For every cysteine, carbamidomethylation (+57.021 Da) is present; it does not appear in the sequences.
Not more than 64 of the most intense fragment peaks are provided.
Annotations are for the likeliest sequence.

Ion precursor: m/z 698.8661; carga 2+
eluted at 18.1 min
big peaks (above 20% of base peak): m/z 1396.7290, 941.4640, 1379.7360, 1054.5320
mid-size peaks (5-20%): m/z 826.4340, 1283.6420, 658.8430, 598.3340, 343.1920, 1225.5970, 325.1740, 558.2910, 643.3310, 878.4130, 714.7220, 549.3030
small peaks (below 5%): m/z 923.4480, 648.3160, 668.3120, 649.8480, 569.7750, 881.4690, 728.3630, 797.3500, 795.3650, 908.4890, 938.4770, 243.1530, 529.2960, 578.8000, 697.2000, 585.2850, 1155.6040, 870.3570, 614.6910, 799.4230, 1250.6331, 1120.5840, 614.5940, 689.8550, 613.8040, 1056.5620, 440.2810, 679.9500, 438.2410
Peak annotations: 598.33 y5; 826.43 y7; 941.46 y8; 1054.53 y9; 1155.60 y10; 1283.64 y12; 343.19 b4; 799.42 b8; 1250.63 b12; 923.45 y8-H2O; 1396.73 p
Ranked matches:
- LGATIDVEHSNIK - near certain, 99%
PTMs: none | Formula: C60H101N17O21 | Precursor error: -13.0 ppm | Explained intensity: 58% | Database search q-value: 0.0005 | From protein: GTP-binding protein (PDIGIT_LOCUS2672, A0A9W4XLP1) | Protein's organism: Periconia digitata | Precursor neutral mass: 1395.718 Da | Order taken from the database: G2-A3, V7-E8, H9-I12

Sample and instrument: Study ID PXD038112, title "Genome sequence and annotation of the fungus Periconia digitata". organism=Periconia digitata. Sample details: strain: Y3 (CNCM I-4278); material: mycelium. Proteins were proteolysed with trypsin. Instrument of acquisition: timsTOF Pro.